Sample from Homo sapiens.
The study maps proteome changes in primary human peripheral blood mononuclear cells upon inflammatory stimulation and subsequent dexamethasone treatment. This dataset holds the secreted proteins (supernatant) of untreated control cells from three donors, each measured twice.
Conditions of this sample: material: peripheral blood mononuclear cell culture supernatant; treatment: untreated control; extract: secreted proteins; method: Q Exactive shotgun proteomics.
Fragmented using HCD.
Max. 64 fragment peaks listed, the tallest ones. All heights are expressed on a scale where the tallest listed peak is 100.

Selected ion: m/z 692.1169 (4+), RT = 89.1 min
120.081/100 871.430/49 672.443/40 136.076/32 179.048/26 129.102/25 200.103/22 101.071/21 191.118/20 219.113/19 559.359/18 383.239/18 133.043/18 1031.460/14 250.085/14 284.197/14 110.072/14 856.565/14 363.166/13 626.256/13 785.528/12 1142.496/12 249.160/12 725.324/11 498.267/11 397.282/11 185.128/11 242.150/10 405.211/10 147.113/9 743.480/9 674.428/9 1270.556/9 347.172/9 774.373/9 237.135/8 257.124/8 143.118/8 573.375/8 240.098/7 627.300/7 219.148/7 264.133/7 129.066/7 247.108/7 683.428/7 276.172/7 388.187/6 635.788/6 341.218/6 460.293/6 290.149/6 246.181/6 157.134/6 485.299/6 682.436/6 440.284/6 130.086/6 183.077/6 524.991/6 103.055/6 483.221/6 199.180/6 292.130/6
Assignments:
- y1 +K, 147.11
- y2 +V, 246.18
- y3 +H, 383.24
- y4 +D, 498.27
- y6 +FE, 774.37
- y7 +P, 871.43
- y8 +C[Carbamidomethyl], 1031.46
- b2 +FK, 276.17
- b4 +AL, 460.29
- b5 +V, 559.36
- b6 +L, 672.44
- b7 +I, 785.53
- b8 +A, 856.57
- y1-H2O, 129.10
- y1-NH3, 130.09
- y9-NH3, 1142.50
- y10-NH3, 1270.56
- internal AL-CO, 157.13
- internal AL, 185.13
- internal AF-CO, 191.12
- internal AQ, 200.10
- internal AF, 219.11
- internal HV, 237.14
- internal LQ, 242.15
- internal QQ, 257.12
- internal QY-CO, 264.13
- internal ALV, 284.20
- internal AFA, 290.15
- internal QY, 292.13
- internal FAQ, 347.17
- internal AQY, 363.17
- internal ALVL, 397.28
- internal QYL, 405.21
- internal PFEDH, 626.26
- internal PFEDHV, 725.32
- imm(Q), 101.07
- imm(H), 110.07
- imm(F), 120.08
- imm(C(cam)), 133.04
- imm(Y), 136.08
Candidates:
- FKALVLIAFAQYLQQC[Carbamidomethyl]PFEDHVK - confident
Modifications: carbamidomethylation on C16 | Theoretical neutral mass: 2764.4411 Da | Matched intensity: 77% | Backbone bonds with an ion: 13 of 22 | Protein's organism: Homo sapiens | Observed mass: 2764.438 Da | Order taken from the database: F1-K2, A3-L4, F9-Q15, F18-E19